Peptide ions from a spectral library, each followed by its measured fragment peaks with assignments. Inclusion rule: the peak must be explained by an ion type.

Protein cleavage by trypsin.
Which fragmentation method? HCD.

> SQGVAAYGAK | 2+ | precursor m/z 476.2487
101.0709 95 imm Q
115.0867 75 int AA-CO
129.1022 236 y1-H2O
130.0863 97 y1-NH3
136.0757 180 imm Y
143.0818 38 int AA
147.1131 188 y1
157.0979 35 int GV
188.1033 65 a2
198.0875 60 b2-H2O
199.0711 113 b2-NH3
200.1397 39 y2-H2O
216.0981 635 b2
218.1506 131 y2
221.0922 32 int YG
228.1345 137 int GVA
255.1079 32 b3-H2O
256.0927 80 b3-NH3
273.1195 333 b3
275.1715 382 y3
285.1548 33 int QGV
292.1308 65 int AYG
299.1714 85 int GVAA
363.1669 97 int AAYG
438.2350 408 y4
509.2714 270 y5
580.3089 528 y6
679.3772 121 y7
736.3990 999 y8
847.4308 158 y9-NH3
Confidence in the match: 99%

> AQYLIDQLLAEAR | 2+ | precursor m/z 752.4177
101.0709 24 imm Q
136.0756 138 imm Y
157.1335 20 int LA-CO
172.1084 30 a2
175.1190 103 y1
183.0765 266 b2-NH3
185.1291 28 int LA
199.1805 31 int LI-CO
200.1030 999 b2
227.1759 24 int LI
244.0933 46 int DQ
246.1562 202 y2
249.1596 117 int YL-CO
277.1549 139 int YL
292.1296 21 int QY
346.1391 33 b3-NH3
357.1764 107 int IDQ
363.1665 525 b3
375.1986 75 y3
390.2401 24 int YLI
405.2131 32 int QYL
446.2359 154 y4
448.2562 50 a4
459.2234 24 b4-NH3
470.2613 27 int LIDQ
476.2501 91 b4
505.2674 25 int YLID
559.3201 194 y5
589.3362 20 b5
672.4049 141 y6
707.8885 21 y12-H2O^2+
782.4514 24 y7-H2O
783.4380 109 y7-NH3
800.4628 353 y7
898.4642 36 y8-NH3
915.4896 796 y8
1011.5460 22 y9-NH3
1028.5746 841 y9
1141.6576 493 y10
1304.7207 501 y11
1415.7490 16 y12-NH3
Confidence in the match: 90%